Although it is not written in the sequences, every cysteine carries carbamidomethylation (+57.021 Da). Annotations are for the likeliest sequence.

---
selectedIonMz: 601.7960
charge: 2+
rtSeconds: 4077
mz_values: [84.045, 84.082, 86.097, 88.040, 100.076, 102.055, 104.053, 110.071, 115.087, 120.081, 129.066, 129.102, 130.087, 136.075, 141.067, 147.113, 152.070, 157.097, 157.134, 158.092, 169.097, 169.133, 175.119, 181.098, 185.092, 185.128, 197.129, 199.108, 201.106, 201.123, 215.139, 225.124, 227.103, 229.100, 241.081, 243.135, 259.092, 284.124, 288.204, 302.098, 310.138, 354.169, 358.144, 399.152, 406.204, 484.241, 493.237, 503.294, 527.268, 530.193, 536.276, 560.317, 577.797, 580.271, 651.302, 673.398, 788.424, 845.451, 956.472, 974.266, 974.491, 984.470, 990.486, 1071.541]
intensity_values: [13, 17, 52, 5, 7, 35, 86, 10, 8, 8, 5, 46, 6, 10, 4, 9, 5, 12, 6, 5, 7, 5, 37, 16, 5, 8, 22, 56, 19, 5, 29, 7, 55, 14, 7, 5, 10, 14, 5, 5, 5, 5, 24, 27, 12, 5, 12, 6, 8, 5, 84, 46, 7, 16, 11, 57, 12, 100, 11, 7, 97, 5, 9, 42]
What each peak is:
immonium E-H2O: 84.045
immonium L/I: 86.097
immonium D: 88.040
immonium E: 102.055
immonium M: 104.053
y1-NH3+: 158.092
y1+: 175.119
internal-TI-H2O: 197.129
internal-PE-CO: 199.108
a2+: 201.106
internal-TI: 215.139
internal-PE: 227.103
b2+: 229.100
internal-PEG: 284.124
y2+: 288.204
internal-EGD: 302.098
b3+: 358.144
internal-PEGD: 399.152
y4+: 503.294
y10-H2O++: 527.268
b5+: 530.193
y10++: 536.276
y5+: 560.317
y6+: 673.398
y7+: 788.424
y8+: 845.451
y9-H2O+: 956.472
y9+: 974.491
y10+: 1071.541
Putative IDs: {"MPEGDLGNTIR": 0.99}
PTMs: none; Precursor mass error: +1.1 ppm; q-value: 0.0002; Protein: Eukaryotic translation initiation factor 5A-1 (iff-1, P34563); Observed mass: 1201.577 Da

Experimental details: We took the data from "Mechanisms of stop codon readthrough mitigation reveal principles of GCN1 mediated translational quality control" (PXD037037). Organisms in this study: Caenorhabditis elegans and Homo sapiens. enzyme=trypsin. Acquisition: HCD on Q Exactive HF.